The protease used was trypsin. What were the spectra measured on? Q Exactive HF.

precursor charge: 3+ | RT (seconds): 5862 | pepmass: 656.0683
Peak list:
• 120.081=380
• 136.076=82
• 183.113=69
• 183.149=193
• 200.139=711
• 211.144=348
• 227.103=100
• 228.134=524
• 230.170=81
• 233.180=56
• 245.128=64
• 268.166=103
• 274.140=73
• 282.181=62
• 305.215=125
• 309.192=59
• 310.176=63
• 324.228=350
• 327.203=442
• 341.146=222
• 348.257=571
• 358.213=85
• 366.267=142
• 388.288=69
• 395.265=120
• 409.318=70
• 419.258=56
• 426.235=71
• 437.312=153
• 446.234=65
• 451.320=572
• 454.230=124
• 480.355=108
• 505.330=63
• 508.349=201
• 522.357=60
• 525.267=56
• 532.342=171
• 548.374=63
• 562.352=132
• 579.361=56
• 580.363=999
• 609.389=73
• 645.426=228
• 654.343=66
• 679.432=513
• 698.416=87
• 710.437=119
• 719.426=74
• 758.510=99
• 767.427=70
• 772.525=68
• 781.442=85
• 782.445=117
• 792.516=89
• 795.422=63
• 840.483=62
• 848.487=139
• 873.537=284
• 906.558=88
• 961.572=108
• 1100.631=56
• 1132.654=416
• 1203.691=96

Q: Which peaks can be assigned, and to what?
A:
183.149 → int(PL-CO)
200.139 → a2+
211.144 → int(PL)
227.103 → int(PE)
228.134 → b2+
282.181 → int(LAP)
305.215 → tag ion
309.192 → b3-H2O+
310.176 → b3-NH3+
324.228 → int(PLL)
327.203 → b3+
341.146 → int(PEN)
395.265 → int(LLAP)
437.312 → int(PLLL)
451.320 → y1+
454.230 → int(PENL)
508.349 → int(PLLLA)
562.352 → y2-H2O+
580.363 → y2+
679.432 → y3+
792.516 → y4+
906.558 → y5+
1132.654 → y7+
1203.691 → y8+

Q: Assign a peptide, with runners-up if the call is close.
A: NLVPLLLAPENLVEK[+304.2071] 0.99

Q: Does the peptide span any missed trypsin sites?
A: The peptide contains none.